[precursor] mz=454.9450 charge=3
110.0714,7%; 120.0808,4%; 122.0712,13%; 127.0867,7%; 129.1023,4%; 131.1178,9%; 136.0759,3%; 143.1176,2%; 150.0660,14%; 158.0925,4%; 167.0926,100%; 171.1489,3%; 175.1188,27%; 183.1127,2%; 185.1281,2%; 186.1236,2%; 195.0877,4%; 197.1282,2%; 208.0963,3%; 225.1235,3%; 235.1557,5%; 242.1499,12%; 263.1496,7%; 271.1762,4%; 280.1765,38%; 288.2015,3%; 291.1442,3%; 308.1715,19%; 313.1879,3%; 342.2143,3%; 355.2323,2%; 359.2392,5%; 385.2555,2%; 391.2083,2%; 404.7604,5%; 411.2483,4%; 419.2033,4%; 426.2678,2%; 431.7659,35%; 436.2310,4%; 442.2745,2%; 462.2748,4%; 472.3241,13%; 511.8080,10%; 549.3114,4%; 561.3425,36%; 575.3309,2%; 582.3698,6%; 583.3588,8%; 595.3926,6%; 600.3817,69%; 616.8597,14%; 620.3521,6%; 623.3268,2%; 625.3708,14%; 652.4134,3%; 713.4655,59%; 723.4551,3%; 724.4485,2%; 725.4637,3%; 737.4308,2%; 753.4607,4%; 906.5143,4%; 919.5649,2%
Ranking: {"LQVVD(+57.02)RPLPIR": "weak"}
Neutral mass: 1361.813 Da
Explained peaks:
  158.0925 y(1)-NH3
  175.1188 y(1)
  225.1235 b(2)-NH3
  242.1499 b(2)
  271.1762 y(2)-NH3
  288.2015 y(2)
  385.2555 y(3)
  462.2748 y(7)++
  511.8080 y(8)++
  561.3425 y(9)++
  595.3926 y(5)
  616.8597 y(10)-NH3++
  625.3708 y(10)++
  906.5143 y(7)-NH3

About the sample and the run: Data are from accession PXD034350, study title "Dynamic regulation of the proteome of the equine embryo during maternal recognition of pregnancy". Source species: Equus caballus. Digested with trypsin. Data were collected with HCD fragmentation on Q Exactive HF.